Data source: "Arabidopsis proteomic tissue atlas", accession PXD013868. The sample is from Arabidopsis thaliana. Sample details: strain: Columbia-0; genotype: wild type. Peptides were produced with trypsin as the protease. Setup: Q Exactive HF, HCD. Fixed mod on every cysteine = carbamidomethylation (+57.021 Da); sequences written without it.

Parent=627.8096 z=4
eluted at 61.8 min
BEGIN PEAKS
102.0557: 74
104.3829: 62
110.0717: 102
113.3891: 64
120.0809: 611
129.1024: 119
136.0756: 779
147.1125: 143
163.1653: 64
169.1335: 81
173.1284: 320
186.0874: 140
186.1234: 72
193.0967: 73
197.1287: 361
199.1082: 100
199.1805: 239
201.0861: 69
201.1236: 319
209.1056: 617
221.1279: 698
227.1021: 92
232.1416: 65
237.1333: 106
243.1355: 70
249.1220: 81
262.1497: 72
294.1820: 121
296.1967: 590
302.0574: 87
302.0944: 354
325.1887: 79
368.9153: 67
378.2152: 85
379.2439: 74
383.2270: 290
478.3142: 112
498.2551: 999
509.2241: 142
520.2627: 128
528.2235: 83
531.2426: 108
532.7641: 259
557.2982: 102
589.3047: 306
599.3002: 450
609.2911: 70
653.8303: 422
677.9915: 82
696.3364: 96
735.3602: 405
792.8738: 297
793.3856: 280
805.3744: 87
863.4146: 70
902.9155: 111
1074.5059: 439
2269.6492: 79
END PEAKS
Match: KIHVPEGYDYELYNRNDINR - fairly high, 90%
Modified residues: none; Error: -4.0 ppm; Matched intensity: 25%; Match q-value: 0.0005; Source protein: UDP-arabinopyranose mutase 2 (RGP2, Q9LFW1); Position in protein: 58-77; Species: Arabidopsis thaliana; Measured neutral mass: 2507.209 Da; Order taken from the database: K1-H3, P5-E6, G7-Y8, Y13-R20
Marked peaks: 532.7641 -> y8++; 589.3047 -> y9++; 653.8303 -> y10++; 735.3602 -> y11++; 792.8738 -> y12++; 902.9155 -> y14++; 379.2439 -> b3; 478.3142 -> b4; 520.2627 -> b9++; 102.0557 -> imm. E; 110.0717 -> imm. H; 136.0756 -> imm. Y